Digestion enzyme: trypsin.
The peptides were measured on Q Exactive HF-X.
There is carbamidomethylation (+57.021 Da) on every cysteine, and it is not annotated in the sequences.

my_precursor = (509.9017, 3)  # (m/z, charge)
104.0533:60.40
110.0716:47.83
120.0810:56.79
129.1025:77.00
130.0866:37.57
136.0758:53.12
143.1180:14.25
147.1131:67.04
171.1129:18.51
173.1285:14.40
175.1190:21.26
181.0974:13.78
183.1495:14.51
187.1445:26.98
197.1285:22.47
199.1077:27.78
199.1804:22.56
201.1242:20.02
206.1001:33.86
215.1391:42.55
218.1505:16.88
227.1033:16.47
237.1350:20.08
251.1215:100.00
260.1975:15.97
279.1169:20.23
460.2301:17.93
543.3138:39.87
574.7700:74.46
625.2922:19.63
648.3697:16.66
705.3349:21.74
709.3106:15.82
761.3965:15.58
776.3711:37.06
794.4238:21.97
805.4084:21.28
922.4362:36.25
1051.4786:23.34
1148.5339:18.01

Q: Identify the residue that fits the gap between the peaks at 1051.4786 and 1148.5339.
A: Taking the difference yields 97.0553, in agreement with proline (P), residue mass 97.0528.

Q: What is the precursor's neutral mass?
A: 1526.683 Da = 3 × (m/z − 1.00728).

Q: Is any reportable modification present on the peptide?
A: No, nothing to report.

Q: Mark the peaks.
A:
imm M: 104.0533
imm F: 120.0810
y1-H2O: 129.1025
y1-NH3: 130.0866
y1: 147.1131
int(TP-CO): 171.1129
int(TP-H2O): 181.0974
int(TP): 199.1077
y2-NH3: 201.1242
y2: 218.1505
int(PE): 227.1033
a2: 251.1215
b2: 279.1169
y10++: 574.7700
y11++: 625.2922
y8: 922.4362
y9: 1051.4786
y10: 1148.5339

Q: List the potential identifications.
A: MFTPENGDRDFAK, 99%

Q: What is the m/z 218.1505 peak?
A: The m/z 218.1505 peak is y2, meaning the last 2 residues (AK), charge 1+.

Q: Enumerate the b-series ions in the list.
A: b2.

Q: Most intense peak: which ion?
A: Ion: a2. m/z: 251.1215. Corresponds to the first 2 residues (MF), charge 1+, minus CO.

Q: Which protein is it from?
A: Uncharacterized protein (DPMN_184266, A0A9D4I679, Dreissena polymorpha), residues 3062 to 3074; the same sequence is also encoded elsewhere (other genes: 1).